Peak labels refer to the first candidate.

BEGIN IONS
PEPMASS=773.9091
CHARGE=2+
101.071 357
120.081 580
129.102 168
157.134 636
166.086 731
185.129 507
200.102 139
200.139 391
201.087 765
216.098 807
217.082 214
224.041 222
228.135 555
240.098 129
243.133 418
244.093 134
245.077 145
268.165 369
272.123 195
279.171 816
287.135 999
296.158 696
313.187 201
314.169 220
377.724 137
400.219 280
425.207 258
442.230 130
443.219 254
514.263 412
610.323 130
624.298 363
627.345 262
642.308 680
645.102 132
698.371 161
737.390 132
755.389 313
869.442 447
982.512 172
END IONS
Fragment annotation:
  166.086 y1 +F
  279.171 y2 +L
  201.087 b2 +EA
  314.169 b3 +L
  443.219 b4 +E
  642.308 b6 +QA
  755.389 b7 +I
  869.442 b8 +N
  982.512 b9 +I
  296.158 b3-H2O
  425.207 b4-H2O
  624.298 b6-H2O
  737.390 b7-H2O
  157.134 AL-CO internal
  185.129 AL internal
  200.102 QA internal
  200.139 IN-CO internal
  216.098 SQ internal
  228.135 IN internal
  243.133 LE internal
  287.135 SQA internal
  313.187 QAI internal
  400.219 ISQA internal
  442.230 ALEQ internal
  101.071 immonium Q
  120.081 immonium F
Proposed peptide: EALEQAINISQALF
Probability: 99%
Elemental formula: C69H111N17O23 | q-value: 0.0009 | Species: Bacillus subtilis | Order not fixed by the main ion series: E1-A2, Q5-A6, S10-A12

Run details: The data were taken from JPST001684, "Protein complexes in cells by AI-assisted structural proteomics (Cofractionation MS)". Species sampled: Bacillus subtilis subsp. subtilis str. 168. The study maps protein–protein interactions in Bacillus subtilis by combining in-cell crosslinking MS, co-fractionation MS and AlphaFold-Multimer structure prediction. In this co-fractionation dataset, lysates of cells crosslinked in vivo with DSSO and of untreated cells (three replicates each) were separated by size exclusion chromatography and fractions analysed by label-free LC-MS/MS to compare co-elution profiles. Conditions of this sample: strain: 168. Proteins were subjected to digestion with trypsin. Run on Q Exactive.